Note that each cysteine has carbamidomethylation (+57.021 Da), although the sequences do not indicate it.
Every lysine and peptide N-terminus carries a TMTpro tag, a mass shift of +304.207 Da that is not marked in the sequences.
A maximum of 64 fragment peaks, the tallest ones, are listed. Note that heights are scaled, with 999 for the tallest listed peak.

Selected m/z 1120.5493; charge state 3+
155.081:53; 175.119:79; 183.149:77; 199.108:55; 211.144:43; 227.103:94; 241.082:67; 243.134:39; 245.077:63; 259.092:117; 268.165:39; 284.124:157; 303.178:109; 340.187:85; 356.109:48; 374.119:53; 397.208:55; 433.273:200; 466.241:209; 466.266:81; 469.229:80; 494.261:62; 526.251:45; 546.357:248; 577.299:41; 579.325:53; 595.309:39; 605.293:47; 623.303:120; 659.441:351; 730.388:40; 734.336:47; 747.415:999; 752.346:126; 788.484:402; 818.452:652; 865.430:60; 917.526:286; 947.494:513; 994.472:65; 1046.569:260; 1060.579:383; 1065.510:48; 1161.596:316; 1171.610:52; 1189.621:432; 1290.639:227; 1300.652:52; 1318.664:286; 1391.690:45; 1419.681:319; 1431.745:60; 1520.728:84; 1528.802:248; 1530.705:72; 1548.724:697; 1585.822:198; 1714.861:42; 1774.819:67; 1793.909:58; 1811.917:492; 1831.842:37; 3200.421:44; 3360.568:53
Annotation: 155.081 (GP internal); 175.119 (y1); 183.149 (PL-CO internal); 199.108 (EP-CO internal); 211.144 (PL internal); 227.103 (EP internal); 241.082 (EE-H2O internal); 243.134 (LE internal); 245.077 (ED internal); 259.092 (EE internal); 268.165 (GPL internal); 284.124 (PEG internal); 303.178 (y3); 340.187 (PLE internal); 356.109 (EED-H2O internal); 374.119 (EED internal); 397.208 (EGPL internal); 433.273 (b1); 466.241 (y4); 469.229 (PLEE internal); 494.261 (PEGPL internal); 546.357 (b2); 579.325 (y5); 595.309 (y11²⁺); 623.303 (PEGPLE internal); 659.441 (b3); 730.388 (y7-NH3); 747.415 (y7); 788.484 (b4); 818.452 (y8); 917.526 (b5); 947.494 (y9); 1046.569 (b6); 1060.579 (y10); 1161.596 (b7); 1171.610 (y11-H2O); 1189.621 (y11); 1290.639 (b8); 1300.652 (y12-H2O); 1318.664 (y12); 1391.690 (a9); 1419.681 (b9); 1431.745 (y13); 1520.728 (a10); 1528.802 (y14); 1530.705 (b10-H2O); 1548.724 (b10); 1585.822 (y15); 1714.861 (y16); 1774.819 (b12); 1793.909 (y17-H2O); 1811.917 (y17); 1831.842 (b13)
Top hit: QILEEEDEEEPEGPLEELEAPAIYGAR (confident)
Mods: only the fixed ones
Elemental formula: C140[13C]7H228N32[15N]2O55
Share of listed intensity explained: 94%
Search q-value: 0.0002
From protein: Ubiquinol-cytochrome c reductase complex assembly factor 4 (Uqcc4, D4ACY1)
Organism: Rattus norvegicus
Precursor neutral mass: 3358.626 Da
Residues the ladder does not order: P21-A22, G25-A26

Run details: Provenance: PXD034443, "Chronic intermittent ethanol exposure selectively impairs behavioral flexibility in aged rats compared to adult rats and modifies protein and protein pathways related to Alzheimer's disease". This one is from Rattus norvegicus. enzyme=trypsin. Tandem mass spectra were obtained on Q Exactive HF.